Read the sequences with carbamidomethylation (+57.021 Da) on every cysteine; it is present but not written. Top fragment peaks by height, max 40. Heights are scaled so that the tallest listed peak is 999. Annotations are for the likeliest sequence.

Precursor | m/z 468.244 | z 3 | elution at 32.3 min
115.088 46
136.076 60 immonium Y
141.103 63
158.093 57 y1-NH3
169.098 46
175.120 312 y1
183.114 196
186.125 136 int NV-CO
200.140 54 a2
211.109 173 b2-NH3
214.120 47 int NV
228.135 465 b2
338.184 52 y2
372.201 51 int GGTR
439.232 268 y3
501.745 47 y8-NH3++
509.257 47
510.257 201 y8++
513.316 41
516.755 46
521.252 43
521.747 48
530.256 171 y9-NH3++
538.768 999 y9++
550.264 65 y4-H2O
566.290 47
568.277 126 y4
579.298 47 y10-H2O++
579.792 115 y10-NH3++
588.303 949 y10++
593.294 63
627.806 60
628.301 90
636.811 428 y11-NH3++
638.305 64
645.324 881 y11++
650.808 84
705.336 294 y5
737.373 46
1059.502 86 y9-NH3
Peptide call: LNVGGTRHETYR
Match confidence: 45%
Not ruled out: INVGGTRHETYR - 45%

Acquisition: Organism: Homo sapiens. Acquired with HCD fragmentation.